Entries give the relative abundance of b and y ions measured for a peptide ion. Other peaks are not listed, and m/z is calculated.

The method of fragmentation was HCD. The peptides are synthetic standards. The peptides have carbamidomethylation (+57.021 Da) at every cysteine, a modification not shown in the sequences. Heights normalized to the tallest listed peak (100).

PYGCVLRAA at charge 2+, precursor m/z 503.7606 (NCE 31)
moz: 261.123, y: 12.0, ion: b2
moz: 317.193, y: 4.0, ion: y3
moz: 318.145, y: 5.0, ion: b3
moz: 423.718, y: 3.0, ion: b7++
moz: 430.277, y: 9.0, ion: y4
moz: 478.175, y: 2.0, ion: b4
moz: 529.346, y: 8.0, ion: y5
moz: 577.244, y: 1.0, ion: b5
moz: 689.376, y: 11.0, ion: y6
moz: 746.398, y: 100.0, ion: y7
moz: 909.461, y: 75.0, ion: y8

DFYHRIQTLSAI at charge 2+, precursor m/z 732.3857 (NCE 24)
moz: 132.102, y: 5.7, ion: y1
moz: 203.139, y: 9.1, ion: y2
moz: 263.103, y: 6.8, ion: b2
moz: 290.171, y: 11.4, ion: y3
moz: 403.255, y: 4.5, ion: y4
moz: 426.166, y: 2.3, ion: b3
moz: 480.738, y: 6.8, ion: b7++
moz: 504.303, y: 9.1, ion: y5
moz: 519.806, y: 10.2, ion: y9++
moz: 531.262, y: 34.1, ion: b8++
moz: 563.225, y: 6.8, ion: b4
moz: 587.804, y: 71.6, ion: b9++
moz: 601.338, y: 11.4, ion: y10++
moz: 631.320, y: 100.0, ion: b10++
moz: 632.361, y: 4.5, ion: y6
moz: 666.838, y: 77.3, ion: b11++
moz: 674.872, y: 9.1, ion: y11++
moz: 719.326, y: 8.0, ion: b5
moz: 745.445, y: 2.3, ion: y7
moz: 832.410, y: 10.2, ion: b6
moz: 901.547, y: 11.4, ion: y8
moz: 960.469, y: 18.2, ion: b7
moz: 1038.605, y: 10.2, ion: y9
moz: 1061.516, y: 5.7, ion: b8
moz: 1174.600, y: 11.4, ion: b9
moz: 1201.669, y: 2.3, ion: y10
moz: 1261.632, y: 3.4, ion: b10
moz: 1332.670, y: 1.1, ion: b11

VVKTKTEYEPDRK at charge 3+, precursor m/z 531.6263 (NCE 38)
moz: 147.113, y: 31.0, ion: y1
moz: 199.144, y: 74.0, ion: b2
moz: 258.150, y: 8.0, ion: y4++
moz: 303.214, y: 7.0, ion: y2
moz: 329.218, y: 5.0, ion: b6++
moz: 515.294, y: 33.0, ion: y4
moz: 583.296, y: 52.0, ion: y9++
moz: 633.820, y: 7.0, ion: y10++
moz: 697.867, y: 97.0, ion: y11++
moz: 747.402, y: 28.0, ion: y12++
moz: 807.400, y: 6.0, ion: y6
moz: 1037.490, y: 19.0, ion: y8
moz: 1165.585, y: 100.0, ion: y9

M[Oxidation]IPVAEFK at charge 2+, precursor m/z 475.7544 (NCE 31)
moz: 147.113, y: 5.0, ion: y1
moz: 261.127, y: 13.0, ion: b2
moz: 294.181, y: 17.0, ion: y2
moz: 345.695, y: 14.0, ion: y6++
moz: 423.224, y: 6.0, ion: y3
moz: 494.261, y: 20.0, ion: y4
moz: 593.329, y: 10.0, ion: y5
moz: 690.382, y: 100.0, ion: y6

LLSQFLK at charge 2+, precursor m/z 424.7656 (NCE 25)
moz: 147.113, y: 3.0, ion: y1
moz: 227.175, y: 17.0, ion: b2
moz: 260.197, y: 3.0, ion: y2
moz: 368.224, y: 1.0, ion: y6++
moz: 407.265, y: 5.0, ion: y3
moz: 535.324, y: 2.0, ion: y4
moz: 589.334, y: 1.0, ion: b5
moz: 622.356, y: 100.0, ion: y5
moz: 735.440, y: 27.0, ion: y6

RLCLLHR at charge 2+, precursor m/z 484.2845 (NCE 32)
moz: 175.119, y: 100.0, ion: y1
moz: 312.178, y: 6.0, ion: y2
moz: 349.692, y: 2.0, ion: y5++
moz: 397.229, y: 11.0, ion: b6++
moz: 406.234, y: 7.0, ion: y6++
moz: 425.262, y: 3.0, ion: y3
moz: 430.223, y: 3.0, ion: b3
moz: 538.346, y: 5.0, ion: y4
moz: 543.307, y: 7.0, ion: b4
moz: 656.391, y: 37.0, ion: b5
moz: 698.377, y: 16.0, ion: y5
moz: 793.450, y: 62.0, ion: b6
moz: 811.461, y: 29.0, ion: y6

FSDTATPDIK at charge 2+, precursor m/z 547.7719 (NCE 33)
moz: 147.113, y: 15.0, ion: y1
moz: 235.108, y: 27.0, ion: b2
moz: 260.197, y: 49.0, ion: y2
moz: 350.135, y: 8.0, ion: b3
moz: 375.224, y: 6.0, ion: y3
moz: 451.182, y: 4.0, ion: b4
moz: 472.277, y: 100.0, ion: y4
moz: 522.219, y: 2.0, ion: b5
moz: 573.324, y: 30.0, ion: y5
moz: 644.361, y: 26.0, ion: y6
moz: 745.409, y: 30.0, ion: y7
moz: 860.436, y: 47.0, ion: y8
moz: 947.468, y: 40.0, ion: y9